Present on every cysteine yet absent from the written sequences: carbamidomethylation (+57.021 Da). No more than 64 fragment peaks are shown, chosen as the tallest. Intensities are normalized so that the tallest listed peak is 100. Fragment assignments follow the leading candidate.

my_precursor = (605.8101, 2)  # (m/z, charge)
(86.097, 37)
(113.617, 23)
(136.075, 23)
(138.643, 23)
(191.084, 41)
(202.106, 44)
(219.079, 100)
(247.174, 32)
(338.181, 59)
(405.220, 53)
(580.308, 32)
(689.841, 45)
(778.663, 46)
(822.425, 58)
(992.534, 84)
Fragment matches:
mz,ion
219.079,b2
992.534,y8
338.181,y2
822.425,y6
191.084,a2
86.097,Imm-L/I
580.308,y4
136.075,Imm-Y
Potential peptides:
  M(ox)AGLEILEYR | 0.90
Chemical formula: C53H87N13O17S
Monoisotopic mass: 1209.6064 Da
Bond coverage: 4 of 9
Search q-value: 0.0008
Observed mass: 1209.606 Da

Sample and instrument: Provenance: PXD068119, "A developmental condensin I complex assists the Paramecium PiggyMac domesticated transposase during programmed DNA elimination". Sample from Paramecium tetraurelia. The proteins had been digested by trypsin. The instrument used was timsTOF Pro 2.